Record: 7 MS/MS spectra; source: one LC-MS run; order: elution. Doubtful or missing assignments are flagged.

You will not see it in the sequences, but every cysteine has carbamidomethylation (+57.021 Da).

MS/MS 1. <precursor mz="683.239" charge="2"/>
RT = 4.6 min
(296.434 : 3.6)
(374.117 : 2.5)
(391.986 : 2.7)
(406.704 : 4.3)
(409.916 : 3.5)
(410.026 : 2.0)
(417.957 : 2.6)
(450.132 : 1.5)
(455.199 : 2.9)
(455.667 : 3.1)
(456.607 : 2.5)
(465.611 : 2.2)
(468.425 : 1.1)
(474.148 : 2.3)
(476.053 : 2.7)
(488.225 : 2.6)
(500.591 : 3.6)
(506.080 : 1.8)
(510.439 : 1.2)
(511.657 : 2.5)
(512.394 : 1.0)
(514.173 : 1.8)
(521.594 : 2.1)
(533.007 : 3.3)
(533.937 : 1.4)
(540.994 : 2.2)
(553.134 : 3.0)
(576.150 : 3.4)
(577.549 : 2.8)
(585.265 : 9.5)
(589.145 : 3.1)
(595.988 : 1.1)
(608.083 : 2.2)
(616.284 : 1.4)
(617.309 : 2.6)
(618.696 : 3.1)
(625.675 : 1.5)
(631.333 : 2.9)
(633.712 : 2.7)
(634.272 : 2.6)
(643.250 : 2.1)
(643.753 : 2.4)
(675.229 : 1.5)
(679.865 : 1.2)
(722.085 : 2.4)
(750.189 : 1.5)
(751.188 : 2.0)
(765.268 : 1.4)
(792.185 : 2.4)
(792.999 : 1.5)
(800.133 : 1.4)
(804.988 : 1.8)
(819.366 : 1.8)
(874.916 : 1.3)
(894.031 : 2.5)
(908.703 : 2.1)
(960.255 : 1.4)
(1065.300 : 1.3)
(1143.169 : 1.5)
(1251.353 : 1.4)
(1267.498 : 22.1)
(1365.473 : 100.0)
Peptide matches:
#1 RGS[Phospho]SS[Phospho]DEEGGPK, unlikely
#2 RGS[Phospho]S[Phospho]SDEEGGPK, unlikely
#3 RGSS[Phospho]S[Phospho]DEEGGPK, unlikely
Fragment assignments for the leading candidate: 1365.47 = parent; 750.19 = b6; 616.28 = y6; 1065.30 = b9

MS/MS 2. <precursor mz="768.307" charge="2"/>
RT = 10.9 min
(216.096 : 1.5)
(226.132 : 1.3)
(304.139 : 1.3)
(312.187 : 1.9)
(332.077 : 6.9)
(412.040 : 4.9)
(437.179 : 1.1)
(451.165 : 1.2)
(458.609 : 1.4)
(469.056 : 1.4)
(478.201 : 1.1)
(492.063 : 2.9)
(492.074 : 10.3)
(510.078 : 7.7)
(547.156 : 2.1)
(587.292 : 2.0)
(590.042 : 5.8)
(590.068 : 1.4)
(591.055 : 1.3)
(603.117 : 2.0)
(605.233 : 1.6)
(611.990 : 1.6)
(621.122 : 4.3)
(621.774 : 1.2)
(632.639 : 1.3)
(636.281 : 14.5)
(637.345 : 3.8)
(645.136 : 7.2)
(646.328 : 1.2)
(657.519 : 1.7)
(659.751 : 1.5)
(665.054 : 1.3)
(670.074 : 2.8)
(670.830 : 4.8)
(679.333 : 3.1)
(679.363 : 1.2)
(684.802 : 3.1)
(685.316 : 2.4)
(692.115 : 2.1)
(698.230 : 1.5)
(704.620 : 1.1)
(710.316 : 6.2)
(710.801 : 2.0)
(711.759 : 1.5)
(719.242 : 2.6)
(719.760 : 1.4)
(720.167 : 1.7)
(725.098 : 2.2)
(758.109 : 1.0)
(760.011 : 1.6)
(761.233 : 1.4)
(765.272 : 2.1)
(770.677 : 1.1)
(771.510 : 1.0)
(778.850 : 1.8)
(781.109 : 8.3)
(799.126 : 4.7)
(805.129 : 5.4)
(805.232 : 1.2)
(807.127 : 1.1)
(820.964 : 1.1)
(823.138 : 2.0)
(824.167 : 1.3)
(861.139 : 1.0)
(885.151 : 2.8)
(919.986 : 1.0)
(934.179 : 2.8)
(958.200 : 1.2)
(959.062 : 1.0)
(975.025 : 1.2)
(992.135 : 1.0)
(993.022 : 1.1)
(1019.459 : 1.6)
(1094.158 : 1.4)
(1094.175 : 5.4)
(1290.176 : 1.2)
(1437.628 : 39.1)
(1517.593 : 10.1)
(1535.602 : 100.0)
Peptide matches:
#1 S[Phospho]PHDSKS[Phospho]PLDHR, likely
#2 S[Phospho]PHDS[Phospho]KSPLDHR, unlikely
From protein: Chromodomain-helicase-DNA-binding protein 2 (CHD2, O14647)
Fragment assignments for the leading candidate: 1535.60 = parent; 636.28 = y10++; 637.35 = y5; 684.80 = y11++; 587.29 = y10-H3PO4++; 1019.46 = y8; 304.14 = b3-H3PO4

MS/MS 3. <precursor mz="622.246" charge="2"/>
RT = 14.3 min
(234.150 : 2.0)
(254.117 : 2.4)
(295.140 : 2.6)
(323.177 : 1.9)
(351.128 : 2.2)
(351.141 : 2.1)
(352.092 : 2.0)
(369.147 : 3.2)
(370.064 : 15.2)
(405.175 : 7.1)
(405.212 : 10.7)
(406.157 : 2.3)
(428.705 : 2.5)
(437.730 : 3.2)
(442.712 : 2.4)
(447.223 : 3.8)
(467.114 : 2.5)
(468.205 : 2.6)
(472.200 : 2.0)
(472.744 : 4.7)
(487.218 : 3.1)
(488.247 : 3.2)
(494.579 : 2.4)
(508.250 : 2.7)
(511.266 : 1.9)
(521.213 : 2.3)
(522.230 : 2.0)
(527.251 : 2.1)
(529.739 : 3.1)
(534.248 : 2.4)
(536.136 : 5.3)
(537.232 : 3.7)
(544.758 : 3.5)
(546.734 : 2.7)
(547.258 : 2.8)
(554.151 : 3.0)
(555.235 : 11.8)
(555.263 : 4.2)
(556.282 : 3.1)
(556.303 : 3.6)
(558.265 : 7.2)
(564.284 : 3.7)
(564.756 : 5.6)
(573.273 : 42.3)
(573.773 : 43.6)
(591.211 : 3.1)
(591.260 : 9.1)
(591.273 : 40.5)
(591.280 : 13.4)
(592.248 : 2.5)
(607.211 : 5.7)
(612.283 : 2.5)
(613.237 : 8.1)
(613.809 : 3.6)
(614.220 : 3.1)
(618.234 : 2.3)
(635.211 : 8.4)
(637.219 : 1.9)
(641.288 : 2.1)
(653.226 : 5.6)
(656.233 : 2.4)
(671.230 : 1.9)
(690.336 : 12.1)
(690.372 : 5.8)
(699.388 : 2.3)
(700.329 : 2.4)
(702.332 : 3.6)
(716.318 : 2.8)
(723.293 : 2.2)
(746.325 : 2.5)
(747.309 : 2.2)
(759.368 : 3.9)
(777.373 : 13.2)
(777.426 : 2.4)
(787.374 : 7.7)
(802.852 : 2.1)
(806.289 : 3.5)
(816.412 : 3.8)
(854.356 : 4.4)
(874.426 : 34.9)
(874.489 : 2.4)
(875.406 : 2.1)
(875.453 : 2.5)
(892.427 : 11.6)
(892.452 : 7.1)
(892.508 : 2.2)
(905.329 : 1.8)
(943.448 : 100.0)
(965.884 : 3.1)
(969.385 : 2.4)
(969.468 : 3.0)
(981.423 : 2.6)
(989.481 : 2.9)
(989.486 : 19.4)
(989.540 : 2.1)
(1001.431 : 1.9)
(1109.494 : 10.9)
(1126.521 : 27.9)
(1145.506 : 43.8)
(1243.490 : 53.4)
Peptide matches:
#1 SDS[Phospho]PSVGETER, confident
Share of listed intensity explained: 50%
From protein: Poly(A) polymerase gamma (PAPOLG, Q9BWT3)
Fragment assignments: 943.45 = y9-H3PO4; 1243.49 = parent; 573.27 = y5-H2O; 591.27 = y5; 874.43 = y8; 370.06 = b3; 777.37 = y7; 690.34 = y6; 555.24 = b6-H3PO4; 405.21 = y3; 635.21 = b6-H2O; 613.24 = parent-H2O++; 653.23 = b6; 536.14 = b5-H2O; 759.37 = y7-H2O; 369.15 = b4-H3PO4; 529.74 = y10-H3PO4++; 554.15 = b5; 428.71 = y8-H2O++; 467.11 = b4; 534.25 = y4; 521.21 = y9++; 352.09 = S[Phospho]PS internal

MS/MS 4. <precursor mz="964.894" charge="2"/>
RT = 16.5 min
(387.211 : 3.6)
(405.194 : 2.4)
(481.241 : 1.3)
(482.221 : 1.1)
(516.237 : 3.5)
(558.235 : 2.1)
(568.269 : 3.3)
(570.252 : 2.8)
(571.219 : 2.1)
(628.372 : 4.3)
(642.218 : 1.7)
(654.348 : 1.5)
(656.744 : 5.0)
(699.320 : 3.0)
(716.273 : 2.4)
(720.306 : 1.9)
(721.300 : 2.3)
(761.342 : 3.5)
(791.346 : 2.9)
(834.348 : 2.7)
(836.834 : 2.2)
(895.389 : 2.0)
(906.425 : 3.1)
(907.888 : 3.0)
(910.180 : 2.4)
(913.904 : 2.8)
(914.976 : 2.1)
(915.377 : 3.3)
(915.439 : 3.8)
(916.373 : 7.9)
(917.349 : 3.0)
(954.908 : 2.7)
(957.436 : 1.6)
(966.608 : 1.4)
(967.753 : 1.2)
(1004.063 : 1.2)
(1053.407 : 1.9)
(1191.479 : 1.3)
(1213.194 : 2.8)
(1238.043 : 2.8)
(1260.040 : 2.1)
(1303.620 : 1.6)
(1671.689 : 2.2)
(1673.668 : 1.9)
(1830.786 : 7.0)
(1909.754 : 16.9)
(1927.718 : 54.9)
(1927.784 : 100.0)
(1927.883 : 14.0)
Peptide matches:
#1 QEAGISEGQGT[Phospho]AGEEEEK, possible
#2 QEAGIS[Phospho]EGQGTAGEEEEK, unlikely
From protein: Density-regulated protein (DENR, O43583)
Fragment assignments for the leading candidate: 516.24 = y4-H2O; 568.27 = b6-H2O; 791.35 = y7; 405.19 = y3; 1671.69 = y16; 720.31 = y6; 957.44 = b10; 481.24 = b5-H2O; 1191.48 = b12-H2O; 482.22 = b5-NH3

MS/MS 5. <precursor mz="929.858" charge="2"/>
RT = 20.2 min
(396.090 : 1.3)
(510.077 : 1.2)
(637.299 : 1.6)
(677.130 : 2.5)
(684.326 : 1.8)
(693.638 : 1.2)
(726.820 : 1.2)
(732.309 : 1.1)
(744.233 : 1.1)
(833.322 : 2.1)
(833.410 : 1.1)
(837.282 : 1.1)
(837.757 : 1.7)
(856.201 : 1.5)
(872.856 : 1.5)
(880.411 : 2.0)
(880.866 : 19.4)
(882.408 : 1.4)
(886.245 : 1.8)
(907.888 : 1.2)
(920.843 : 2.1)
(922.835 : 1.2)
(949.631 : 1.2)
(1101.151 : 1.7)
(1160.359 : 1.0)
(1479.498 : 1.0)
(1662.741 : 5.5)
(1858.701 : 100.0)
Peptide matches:
#1 GNGS[Phospho]GGS[Phospho]RENSTVDFSK, unlikely
#2 GNGS[Phospho]GGSRENSTVDFS[Phospho]K, unlikely
#3 GNGS[Phospho]GGSRENS[Phospho]TVDFSK, unlikely
#4 GNGS[Phospho]GGSRENST[Phospho]VDFSK, unlikely
Fragment assignments for the leading candidate: 1858.70 = parent; 880.87 = parent-H3PO4++; 677.13 = b7; 920.84 = parent-H2O++; 880.41 = y8-NH3; 396.09 = b4; 732.31 = y13++

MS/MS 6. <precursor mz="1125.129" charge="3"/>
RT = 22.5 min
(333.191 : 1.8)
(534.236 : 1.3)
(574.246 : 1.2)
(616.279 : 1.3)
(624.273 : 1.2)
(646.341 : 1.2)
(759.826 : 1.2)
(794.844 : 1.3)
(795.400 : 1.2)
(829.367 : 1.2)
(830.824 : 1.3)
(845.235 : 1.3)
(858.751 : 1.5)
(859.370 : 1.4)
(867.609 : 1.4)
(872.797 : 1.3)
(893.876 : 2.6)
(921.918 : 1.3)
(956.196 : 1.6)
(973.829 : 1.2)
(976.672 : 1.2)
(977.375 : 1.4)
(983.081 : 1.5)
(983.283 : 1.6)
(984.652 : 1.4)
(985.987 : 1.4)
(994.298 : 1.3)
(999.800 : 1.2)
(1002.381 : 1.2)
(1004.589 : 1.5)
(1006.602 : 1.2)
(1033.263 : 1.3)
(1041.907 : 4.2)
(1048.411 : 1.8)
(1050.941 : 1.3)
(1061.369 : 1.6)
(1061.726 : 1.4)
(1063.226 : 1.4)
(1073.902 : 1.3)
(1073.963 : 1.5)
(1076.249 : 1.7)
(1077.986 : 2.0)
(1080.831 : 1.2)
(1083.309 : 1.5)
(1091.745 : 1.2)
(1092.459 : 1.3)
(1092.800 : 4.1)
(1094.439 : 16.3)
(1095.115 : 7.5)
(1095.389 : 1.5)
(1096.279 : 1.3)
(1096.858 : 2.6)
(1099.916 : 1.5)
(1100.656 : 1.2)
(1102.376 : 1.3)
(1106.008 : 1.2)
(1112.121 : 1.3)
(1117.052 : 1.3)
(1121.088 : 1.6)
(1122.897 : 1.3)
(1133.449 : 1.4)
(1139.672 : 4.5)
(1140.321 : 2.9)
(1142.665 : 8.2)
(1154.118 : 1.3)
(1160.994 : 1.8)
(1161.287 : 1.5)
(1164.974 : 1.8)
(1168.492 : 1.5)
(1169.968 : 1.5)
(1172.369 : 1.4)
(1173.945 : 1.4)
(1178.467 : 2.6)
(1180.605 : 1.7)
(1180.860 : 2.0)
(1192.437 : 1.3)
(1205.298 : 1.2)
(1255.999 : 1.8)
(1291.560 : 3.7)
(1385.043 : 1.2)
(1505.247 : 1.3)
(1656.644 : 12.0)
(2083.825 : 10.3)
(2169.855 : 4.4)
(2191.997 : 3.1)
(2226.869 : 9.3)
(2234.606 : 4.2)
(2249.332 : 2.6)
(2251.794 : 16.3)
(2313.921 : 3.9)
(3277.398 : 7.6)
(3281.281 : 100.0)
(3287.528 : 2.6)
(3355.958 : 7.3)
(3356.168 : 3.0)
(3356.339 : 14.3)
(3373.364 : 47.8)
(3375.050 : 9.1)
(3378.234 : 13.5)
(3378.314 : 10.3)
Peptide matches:
#1 QPGSTAQYDAGAGSPEAEPTDSDS[Phospho]PPSSSADASR, unlikely
#2 QPGSTAQYDAGAGSPEAEPTDSDSPPSS[Phospho]SADASR, unlikely
#3 QPGSTAQYDAGAGSPEAEPTDSDSPPSSS[Phospho]ADASR, unlikely
#4 QPGSTAQYDAGAGSPEAEPTDSDSPPS[Phospho]SSADASR, unlikely
Fragment assignments for the leading candidate: 3373.36 = parent; 1656.64 = y16; 2226.87 = y22; 2169.86 = y21; 1041.91 = y20++; 1092.80 = parent-H3PO4+++ 13C; 1291.56 = b14; 333.19 = y3; 1092.46 = parent-H3PO4+++

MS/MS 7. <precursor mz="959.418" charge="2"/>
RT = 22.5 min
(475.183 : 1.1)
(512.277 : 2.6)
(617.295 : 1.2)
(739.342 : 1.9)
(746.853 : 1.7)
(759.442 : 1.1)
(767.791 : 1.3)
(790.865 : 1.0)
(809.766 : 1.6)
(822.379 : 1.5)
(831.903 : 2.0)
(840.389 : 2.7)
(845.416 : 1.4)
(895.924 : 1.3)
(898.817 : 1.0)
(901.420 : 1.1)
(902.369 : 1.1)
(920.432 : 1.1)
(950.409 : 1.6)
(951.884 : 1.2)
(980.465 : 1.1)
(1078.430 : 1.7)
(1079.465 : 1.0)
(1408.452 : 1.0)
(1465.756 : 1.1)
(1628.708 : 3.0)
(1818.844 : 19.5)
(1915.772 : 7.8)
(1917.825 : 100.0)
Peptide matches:
#1 KGS[Phospho]LSSVTPSPT[Phospho]PENEK, unlikely
#2 KGSLS[Phospho]SVTPSPT[Phospho]PENEK, unlikely
#3 KGS[Phospho]LSSVTPS[Phospho]PTPENEK, unlikely
#4 KGSLSS[Phospho]VTPSPT[Phospho]PENEK, unlikely
Fragment assignments for the leading candidate: 1917.83 = parent; 840.39 = b8; 512.28 = b11-H3PO4++; 739.34 = b7; 1078.43 = y9; 950.41 = parent-H2O++; 822.38 = b8-H2O; 980.47 = y9-H3PO4

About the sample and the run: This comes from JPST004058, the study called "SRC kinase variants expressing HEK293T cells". Source species: Homo sapiens. Conditions of this sample: strain: HEK293T; material: cell lysate; extract: TiO2 phosphopeptide enrichment. The digestion used trypsin.